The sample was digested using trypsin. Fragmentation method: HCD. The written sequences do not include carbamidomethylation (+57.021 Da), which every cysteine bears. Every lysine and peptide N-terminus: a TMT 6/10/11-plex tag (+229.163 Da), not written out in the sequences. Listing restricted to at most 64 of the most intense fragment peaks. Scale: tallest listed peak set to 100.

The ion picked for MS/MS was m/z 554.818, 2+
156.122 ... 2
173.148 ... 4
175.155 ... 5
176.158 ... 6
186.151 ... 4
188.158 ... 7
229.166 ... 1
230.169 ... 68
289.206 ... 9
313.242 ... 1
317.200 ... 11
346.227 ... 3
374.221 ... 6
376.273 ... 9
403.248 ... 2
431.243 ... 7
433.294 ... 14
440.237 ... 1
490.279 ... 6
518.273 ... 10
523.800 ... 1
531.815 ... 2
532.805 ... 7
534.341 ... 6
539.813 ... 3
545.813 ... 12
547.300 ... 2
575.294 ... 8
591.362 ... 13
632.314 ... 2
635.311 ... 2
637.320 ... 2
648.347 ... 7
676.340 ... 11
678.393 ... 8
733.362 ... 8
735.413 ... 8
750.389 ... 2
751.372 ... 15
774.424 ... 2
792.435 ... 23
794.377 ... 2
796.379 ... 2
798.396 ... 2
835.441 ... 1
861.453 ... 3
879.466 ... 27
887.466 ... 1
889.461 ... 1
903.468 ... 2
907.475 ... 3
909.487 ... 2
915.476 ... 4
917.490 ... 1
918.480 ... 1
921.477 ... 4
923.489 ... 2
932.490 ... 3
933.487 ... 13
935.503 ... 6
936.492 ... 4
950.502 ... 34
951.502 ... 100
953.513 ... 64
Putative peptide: SGGSGTGK
Conf.: 0.99
Other contenders: none
Bond coverage: 7 of 7 | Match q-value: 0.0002
Ions assigned: 376.273 y1 +K, 433.294 y2 +G, 534.341 y3 +T, 591.362 y4 +G, 678.393 y5 +S, 735.413 y6 +G, 792.435 y7 +G, 317.200 b1 +S, 374.221 b2 +G, 431.243 b3 +G, 518.273 b4 +S, 575.294 b5 +G, 676.340 b6 +T, 733.362 b7 +G, 774.424 y7-H2O, 289.206 a1, 346.227 a2, 403.248 a3, 490.279 a4, 547.300 a5, 648.347 a6, 545.813 p-H2O^2+, 230.169 intact tag